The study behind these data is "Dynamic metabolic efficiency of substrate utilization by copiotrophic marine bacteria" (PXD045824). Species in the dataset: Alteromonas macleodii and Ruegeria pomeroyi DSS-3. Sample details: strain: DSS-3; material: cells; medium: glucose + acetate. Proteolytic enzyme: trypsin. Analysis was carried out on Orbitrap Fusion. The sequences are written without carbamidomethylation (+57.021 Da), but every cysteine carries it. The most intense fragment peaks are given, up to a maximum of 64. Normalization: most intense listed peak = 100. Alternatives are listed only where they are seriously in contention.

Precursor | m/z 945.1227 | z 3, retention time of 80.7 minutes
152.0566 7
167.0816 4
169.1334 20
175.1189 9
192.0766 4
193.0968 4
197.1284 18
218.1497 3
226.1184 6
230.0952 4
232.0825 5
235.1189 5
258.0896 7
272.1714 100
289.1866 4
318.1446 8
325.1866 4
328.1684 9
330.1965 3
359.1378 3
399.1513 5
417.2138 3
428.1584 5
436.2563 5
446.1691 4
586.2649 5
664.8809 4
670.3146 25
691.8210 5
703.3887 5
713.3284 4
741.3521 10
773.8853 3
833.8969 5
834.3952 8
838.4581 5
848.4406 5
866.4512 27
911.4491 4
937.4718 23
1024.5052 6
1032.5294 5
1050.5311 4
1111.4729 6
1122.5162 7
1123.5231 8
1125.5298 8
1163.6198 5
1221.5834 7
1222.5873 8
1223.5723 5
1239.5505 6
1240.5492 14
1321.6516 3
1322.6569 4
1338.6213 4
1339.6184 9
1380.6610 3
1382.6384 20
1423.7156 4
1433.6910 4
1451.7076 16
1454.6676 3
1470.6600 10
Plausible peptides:
1. HPLVAQGYPSIGCAPCTSPVAPGEDPR (confidence 90%)
Modifications: only the fixed ones
Elemental formula: C122H189N35O39S2
Error: +4.9 ppm
Explained intensity: 66%
Cleavages seen: 13 of 26
Protein's organism: Ruegeria pomeroyi
Precursor neutral mass: 2832.346 Da
Order not shown by the fragments: H1-P2, L3-G7, P9-S10, G12-C13, P15-T17, P19-V20, P22-D25
Interpreted peaks: 169.1334 [int PV-CO] | 175.1189 [y1] | 197.1284 [int PV] | 226.1184 [int APG] | 230.0952 [int PC-CO] | 235.1189 [b2] | 258.0896 [int PC] | 272.1714 [y2] | 318.1446 [int GYP] | 325.1866 [int VAPG] | 359.1378 [int PCT] | 399.1513 [int PGED] | 446.1691 [int PCTS] | 586.2649 [int PSIGCA] | 670.3146 [y6] | 691.8210 [y13 2+] | 703.3887 [b7] | 741.3521 [y7] | 838.4581 [a8] | 848.4406 [b8-H2O] | 866.4512 [b8] | 937.4718 [y9] | 1024.5052 [y10] | 1032.5294 [b10-H2O] | 1050.5311 [b10] | 1163.6198 [b11] | 1380.6610 [b13] | 1382.6384 [y13] | 1423.7156 [a14] | 1433.6910 [b14-H2O] | 1451.7076 [b14]